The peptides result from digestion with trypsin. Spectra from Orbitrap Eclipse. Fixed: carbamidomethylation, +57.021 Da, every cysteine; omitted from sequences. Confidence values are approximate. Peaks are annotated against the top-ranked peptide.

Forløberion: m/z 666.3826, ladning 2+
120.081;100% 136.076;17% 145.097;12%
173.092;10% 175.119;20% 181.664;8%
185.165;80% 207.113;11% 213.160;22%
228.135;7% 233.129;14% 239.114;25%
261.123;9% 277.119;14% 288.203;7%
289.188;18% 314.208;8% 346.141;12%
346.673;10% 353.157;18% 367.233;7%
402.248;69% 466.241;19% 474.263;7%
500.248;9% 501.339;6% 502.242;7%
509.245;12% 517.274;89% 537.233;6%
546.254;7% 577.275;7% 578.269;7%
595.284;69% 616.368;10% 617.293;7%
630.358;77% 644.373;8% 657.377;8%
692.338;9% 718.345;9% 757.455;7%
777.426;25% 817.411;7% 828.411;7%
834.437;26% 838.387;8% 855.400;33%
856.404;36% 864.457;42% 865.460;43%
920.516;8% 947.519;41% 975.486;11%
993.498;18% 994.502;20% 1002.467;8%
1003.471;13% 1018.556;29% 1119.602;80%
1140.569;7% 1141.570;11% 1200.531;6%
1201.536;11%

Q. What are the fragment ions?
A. y3+ +AAK at 289.188 | y5+ +VI at 501.339 | y6+ +D at 616.368 | y7+ +W(+31.99) at 834.437 | y8+ +L at 947.519 | y8++ at 474.263 | y9+ +A at 1018.556 | y10+ +T at 1119.602 | b2+ +VI at 213.160 | b3+ +T at 314.208 | y7-NH3+ at 817.411 | b4-H2O+ at 367.233 | a2+ at 185.165 | precursor-H2O++ at 657.377 | LW(+31.99)DV internal at 546.254

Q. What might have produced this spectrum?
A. VITALW(+31.99)DVIAAK (confidence 90%)